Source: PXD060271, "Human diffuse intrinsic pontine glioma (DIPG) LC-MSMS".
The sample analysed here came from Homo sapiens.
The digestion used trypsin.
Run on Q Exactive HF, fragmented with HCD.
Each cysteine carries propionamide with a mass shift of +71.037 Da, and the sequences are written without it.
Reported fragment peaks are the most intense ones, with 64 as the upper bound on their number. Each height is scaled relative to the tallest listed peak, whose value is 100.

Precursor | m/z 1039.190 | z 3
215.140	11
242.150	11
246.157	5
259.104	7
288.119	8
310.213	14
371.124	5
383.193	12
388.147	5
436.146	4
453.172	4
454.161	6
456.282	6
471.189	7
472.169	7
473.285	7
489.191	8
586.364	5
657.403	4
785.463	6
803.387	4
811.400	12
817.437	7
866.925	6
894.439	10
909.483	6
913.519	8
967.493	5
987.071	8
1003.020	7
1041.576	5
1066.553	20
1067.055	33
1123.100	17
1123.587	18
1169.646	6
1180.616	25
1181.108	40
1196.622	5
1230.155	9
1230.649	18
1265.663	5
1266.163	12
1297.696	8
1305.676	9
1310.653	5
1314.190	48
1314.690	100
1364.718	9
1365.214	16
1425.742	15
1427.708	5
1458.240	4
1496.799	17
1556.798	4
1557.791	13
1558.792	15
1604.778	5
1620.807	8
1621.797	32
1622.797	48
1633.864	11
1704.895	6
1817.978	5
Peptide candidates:
1. SNGETPAVDIGAADLAHAQQQQQQALQVAR 0.99
PTMs: none
Monoisotopic mass: 3114.5443 Da
Explained intensity: 68%
Bonds covered: 22 of 29
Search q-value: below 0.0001
Protein match: Forkhead box protein P1 (FOXP1, Q9H334)
Position in protein: 37-66
Protein's organism: Homo sapiens
Neutral mass: 3114.548 Da
Residues whose order the peaks leave open: S1-G3, G11-D14, Q27-V28, A29-R30
What each peak is: 242.150 [internal IGA] | 246.157 [y2] | 259.104 [b3] | 288.119 [internal GET] | 371.124 [b4-NH3] | 383.193 [internal PAVD] | 388.147 [b4] | 471.189 [b5-H2O] | 472.169 [b5-NH3] | 473.285 [y4] | 489.191 [b5] | 586.364 [y5] | 657.403 [y6] | 785.463 [y7] | 817.437 [y14^2] | 909.483 [y16^2] | 913.519 [y8] | 1041.576 [y9] | 1066.553 [y20^2] | 1067.055 [y20^2+i] | 1123.100 [y21^2] | 1169.646 [y10] | 1180.616 [y22^2] | 1181.108 [y22^2+i] | 1230.155 [y23^2] | 1230.649 [y23^2+i] | 1265.663 [y24^2] | 1266.163 [y24^2+i] | 1297.696 [y11] | 1305.676 [y25-NH3^2] | 1314.190 [y25^2] | 1314.690 [y25^2+i] | 1364.718 [y26^2] | 1365.214 [y26^2+i] | 1425.742 [y12] | 1496.799 [y13] | 1633.864 [y14] | 1704.895 [y15] | 1817.978 [y16]